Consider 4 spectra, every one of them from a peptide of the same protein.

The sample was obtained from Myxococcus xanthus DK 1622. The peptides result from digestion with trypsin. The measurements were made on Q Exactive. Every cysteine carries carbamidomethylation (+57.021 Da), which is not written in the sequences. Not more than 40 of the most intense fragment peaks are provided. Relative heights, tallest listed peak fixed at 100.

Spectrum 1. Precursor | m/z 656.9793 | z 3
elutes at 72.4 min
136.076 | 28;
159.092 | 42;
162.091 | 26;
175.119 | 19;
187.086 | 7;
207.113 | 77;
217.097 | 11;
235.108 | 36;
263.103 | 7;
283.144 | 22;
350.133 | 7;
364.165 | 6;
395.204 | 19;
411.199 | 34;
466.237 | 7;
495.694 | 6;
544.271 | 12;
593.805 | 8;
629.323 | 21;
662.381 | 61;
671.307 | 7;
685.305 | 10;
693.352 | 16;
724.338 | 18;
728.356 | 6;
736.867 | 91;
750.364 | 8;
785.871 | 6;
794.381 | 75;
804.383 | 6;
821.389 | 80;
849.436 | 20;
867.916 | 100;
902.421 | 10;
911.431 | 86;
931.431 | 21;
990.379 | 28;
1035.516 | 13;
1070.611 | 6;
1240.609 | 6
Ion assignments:
- y1 +R, 175.12
- y3 +YG, 395.20
- y7, 931.43
- y8++ +R, 544.27
- y9++ +V, 593.81
- y10++ +A, 629.32
- y11++ +Q, 693.35
- y12++ +S, 736.87
- y13++ +D, 794.38
- y14++ +F, 867.92
- y15++ +S, 911.43
- b2 +FS, 235.11
- y10-NH3, 1240.61
- y12-NH3++, 728.36
- y13-NH3++, 785.87
- y15-H2O++, 902.42
- b2-H2O, 217.10
- b3-H2O, 364.17
- a2, 207.11
- internal FD, 263.10
- internal SFD, 350.13
- Y immonium, 136.08
Peptide call: FSFDSQAVRPYFEYGR
Match probability: 99%
Alternatives: none close

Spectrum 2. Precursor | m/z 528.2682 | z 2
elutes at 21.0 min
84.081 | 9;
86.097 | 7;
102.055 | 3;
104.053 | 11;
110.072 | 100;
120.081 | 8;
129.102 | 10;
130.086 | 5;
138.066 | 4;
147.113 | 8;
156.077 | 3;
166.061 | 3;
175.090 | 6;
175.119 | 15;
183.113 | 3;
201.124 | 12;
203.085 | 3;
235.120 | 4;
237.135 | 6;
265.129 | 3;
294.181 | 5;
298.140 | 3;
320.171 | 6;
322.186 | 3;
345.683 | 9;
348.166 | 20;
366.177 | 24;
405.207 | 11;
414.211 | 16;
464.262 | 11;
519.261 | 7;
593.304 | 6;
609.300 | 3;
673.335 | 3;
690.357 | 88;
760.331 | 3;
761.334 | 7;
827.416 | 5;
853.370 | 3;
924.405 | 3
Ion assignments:
- y1 +R, 175.12
- y2 +F, 322.19
- y4 +AA, 464.26
- y5 +E, 593.30
- y6 +P, 690.36
- y6++, 345.68
- y7 +H, 827.42
- y7++, 414.21
- b3 +EVH, 366.18
- y6-NH3, 673.34
- y7-H2O++, 405.21
- b3-H2O, 348.17
- a1, 102.06
- a2, 201.12
- precursor-H2O++, 519.26
- internal HP, 235.12
- internal VH, 237.14
- internal PEA, 298.14
- H immonium, 110.07
- F immonium, 120.08
Peptide call: EVHPEAAFR
Match probability: 99%
Alternatives: none close

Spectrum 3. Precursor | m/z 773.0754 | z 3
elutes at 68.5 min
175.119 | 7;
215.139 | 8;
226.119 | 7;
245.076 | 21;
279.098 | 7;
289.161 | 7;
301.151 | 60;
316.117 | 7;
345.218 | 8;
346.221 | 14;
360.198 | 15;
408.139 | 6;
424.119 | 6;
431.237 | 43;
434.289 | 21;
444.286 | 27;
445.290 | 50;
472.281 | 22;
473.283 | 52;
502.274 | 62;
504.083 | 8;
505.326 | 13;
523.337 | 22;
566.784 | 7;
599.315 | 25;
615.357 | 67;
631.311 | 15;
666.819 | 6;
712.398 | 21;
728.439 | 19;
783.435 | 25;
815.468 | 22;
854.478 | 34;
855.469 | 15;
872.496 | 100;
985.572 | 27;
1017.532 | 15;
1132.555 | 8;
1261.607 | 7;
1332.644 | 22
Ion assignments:
- y1 +R, 175.12
- y2 +N, 289.16
- y3 +A, 360.20
- y4 +A, 431.24
- y5 +A, 502.27
- y6 +L, 615.36
- y7 +L, 728.44
- y8 +S, 815.47
- y9 +G, 872.50
- y10 +L, 985.57
- b3 +KDG, 301.15
- b6 +QAV, 599.32
- b7 +L, 712.40
- b8 +A, 783.44
- b9 +A, 854.48
- b10 +Y, 1017.53
- b11 +D, 1132.56
- b11++, 566.78
- b12 +E, 1261.61
- b12++, 631.31
- b13 +A, 1332.64
- b13++, 666.82
- y9-NH3, 855.47
- b2-H2O, 226.12
- internal DE, 245.08
- internal YD, 279.10
- internal YDE, 408.14
Peptide call: KDGQAVLAAYDEALGSLLAAANR
Match probability: 99%
Alternatives: none close

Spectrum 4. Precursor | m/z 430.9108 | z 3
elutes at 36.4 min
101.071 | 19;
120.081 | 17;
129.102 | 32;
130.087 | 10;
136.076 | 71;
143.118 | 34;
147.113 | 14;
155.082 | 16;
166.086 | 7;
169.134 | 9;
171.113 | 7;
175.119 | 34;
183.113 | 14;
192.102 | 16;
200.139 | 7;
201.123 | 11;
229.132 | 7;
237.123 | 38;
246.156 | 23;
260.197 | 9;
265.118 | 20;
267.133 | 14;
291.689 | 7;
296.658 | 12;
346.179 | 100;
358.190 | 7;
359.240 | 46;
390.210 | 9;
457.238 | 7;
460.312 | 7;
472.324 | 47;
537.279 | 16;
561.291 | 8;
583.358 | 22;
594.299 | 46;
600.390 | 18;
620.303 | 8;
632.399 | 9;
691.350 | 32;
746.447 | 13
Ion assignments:
- y1 +R, 175.12
- y2 +A, 246.16
- y3 +L, 359.24
- y4 +L, 472.32
- b2 +AK, 200.14
- b4 +QE, 457.24
- b5 +Y, 620.30
- y2-NH3, 229.13
- y5-NH3, 583.36
- b2-NH3, 183.11
- Q immonium, 101.07
- Y immonium, 136.08
Peptide call: AKQEYAQLLAR
Match probability: 99%
Alternatives: none close

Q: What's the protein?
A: Peptidase, M3 (Thimet oligopeptidase) family (MXAN_7104, Q1CWK6).

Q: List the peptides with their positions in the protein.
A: KDGQAVLAAYDEALGSLLAAANR (42-64), EVHPEAAFR (70-78), AKQEYAQLLAR (285-295), FSFDSQAVRPYFEYGR (323-338).

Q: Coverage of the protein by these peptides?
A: Of 644 residues, they cover 59 (9%).